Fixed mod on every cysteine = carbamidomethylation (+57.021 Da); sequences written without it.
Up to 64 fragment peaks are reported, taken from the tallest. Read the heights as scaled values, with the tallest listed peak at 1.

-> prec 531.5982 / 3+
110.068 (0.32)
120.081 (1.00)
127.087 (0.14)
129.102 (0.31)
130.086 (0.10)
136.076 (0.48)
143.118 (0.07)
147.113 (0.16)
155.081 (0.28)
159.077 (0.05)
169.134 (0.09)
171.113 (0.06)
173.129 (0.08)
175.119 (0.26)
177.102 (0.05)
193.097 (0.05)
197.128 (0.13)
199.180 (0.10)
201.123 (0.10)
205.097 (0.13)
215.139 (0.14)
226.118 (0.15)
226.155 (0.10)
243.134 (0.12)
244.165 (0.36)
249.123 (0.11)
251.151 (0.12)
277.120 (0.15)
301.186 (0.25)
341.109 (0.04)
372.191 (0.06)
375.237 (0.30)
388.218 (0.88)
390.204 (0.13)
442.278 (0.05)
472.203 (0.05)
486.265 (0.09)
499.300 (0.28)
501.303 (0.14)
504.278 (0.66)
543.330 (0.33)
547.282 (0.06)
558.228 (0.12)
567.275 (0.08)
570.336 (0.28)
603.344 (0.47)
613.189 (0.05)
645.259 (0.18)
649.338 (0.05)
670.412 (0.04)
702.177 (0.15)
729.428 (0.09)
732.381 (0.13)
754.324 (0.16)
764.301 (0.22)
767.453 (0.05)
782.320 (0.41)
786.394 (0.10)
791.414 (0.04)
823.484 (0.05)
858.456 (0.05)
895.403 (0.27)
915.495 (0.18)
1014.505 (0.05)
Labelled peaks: 175.119 = y1+; 375.237 = y3+; 504.278 = y4+; 603.344 = y5+; 732.381 = y6+; 277.120 = b2+; 390.204 = b3+; 486.265 = y4-H2O+; 372.191 = b3-H2O+; 249.123 = a2+; 472.203 = int IEND; 120.081 = imm. F
Interpretation: EFIIENDEVESIR (99%)
Elemental formula: C69H109N17O26 | Calculated monoisotopic mass: 1591.7730 Da | Matched intensity: 29% | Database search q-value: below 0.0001 | Protein: Protein kinase C-like (SMACR_04666, A0A8S8ZTD4) | Location: 855-867
Another precursor seems to contribute: GKGVTVLLGPVAGPLGR/3 at m/z 530.99, with 442.278 = y4+; 499.300 = y5+; 570.336 = y6+; 823.484 = y9+

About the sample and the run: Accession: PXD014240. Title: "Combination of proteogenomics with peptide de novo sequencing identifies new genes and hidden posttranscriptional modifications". Sample organism: Sordaria macrospora. Recorded for this sample: strain: R19027 (wild type); genotype: wild type; genome: PRJNA391581; material: mycelium; time: 7 days; medium: BMM liquid medium; method: trypsin digestion, pH 8. Proteins were cut into peptides with trypsin.